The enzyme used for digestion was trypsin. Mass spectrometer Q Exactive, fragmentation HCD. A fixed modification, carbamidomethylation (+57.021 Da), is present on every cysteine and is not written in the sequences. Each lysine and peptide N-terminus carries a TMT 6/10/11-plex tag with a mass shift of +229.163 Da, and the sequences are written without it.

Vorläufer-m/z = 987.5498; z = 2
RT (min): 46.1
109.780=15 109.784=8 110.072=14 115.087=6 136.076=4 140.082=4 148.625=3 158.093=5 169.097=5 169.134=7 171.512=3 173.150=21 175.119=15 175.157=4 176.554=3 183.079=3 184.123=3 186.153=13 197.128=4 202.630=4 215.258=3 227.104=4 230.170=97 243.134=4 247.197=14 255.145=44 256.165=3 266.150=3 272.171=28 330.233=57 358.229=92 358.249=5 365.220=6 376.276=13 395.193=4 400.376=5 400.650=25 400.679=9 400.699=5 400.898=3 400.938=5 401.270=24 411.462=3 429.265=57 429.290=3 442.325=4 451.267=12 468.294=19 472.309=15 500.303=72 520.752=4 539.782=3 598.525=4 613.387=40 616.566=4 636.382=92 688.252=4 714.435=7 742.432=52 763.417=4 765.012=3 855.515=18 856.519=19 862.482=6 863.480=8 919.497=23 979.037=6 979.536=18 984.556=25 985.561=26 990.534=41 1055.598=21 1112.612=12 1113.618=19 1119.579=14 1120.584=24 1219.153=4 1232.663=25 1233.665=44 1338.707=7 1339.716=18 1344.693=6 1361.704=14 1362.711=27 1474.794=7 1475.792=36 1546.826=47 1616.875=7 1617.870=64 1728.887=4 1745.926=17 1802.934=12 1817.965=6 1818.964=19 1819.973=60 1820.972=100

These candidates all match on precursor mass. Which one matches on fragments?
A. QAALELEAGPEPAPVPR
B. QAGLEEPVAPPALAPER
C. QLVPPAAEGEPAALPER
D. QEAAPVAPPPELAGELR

A
How many b and y ions does each candidate match? 22 for A, 4 for B, 3 for C and 3 for D.

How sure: confident, 99%
Peak annotations: 158.093: y1-NH3; 169.097: internal PA; 169.134: internal PV-CO; 175.119: y1; 197.128: internal PV; 227.104: internal PE; 230.170: tag ion; 243.134: internal LE; 255.145: y2-NH3; 256.165: internal AAL; 266.150: internal PAP; 272.171: y2; 330.233: a1; 358.229: b1; 365.220: internal PAPV; 395.193: internal PEPA; 401.270: a2; 429.265: b2; 451.267: y4-NH3; 468.294: y4; 472.309: a3; 500.303: b3; 613.387: b4; 636.382: y6; 714.435: a5; 742.432: b5; 855.515: b6; 856.519: b6 iso1; 862.482: y8; 919.497: y9; 979.037: p-NH3++; 984.556: b7; 985.561: b7 iso1; 990.534: y10; 1055.598: b8; 1112.612: b9; 1119.579: y11; 1232.663: y12; 1338.707: b11; 1344.693: y13-NH3; 1361.704: y13; 1474.794: y14; 1616.875: y16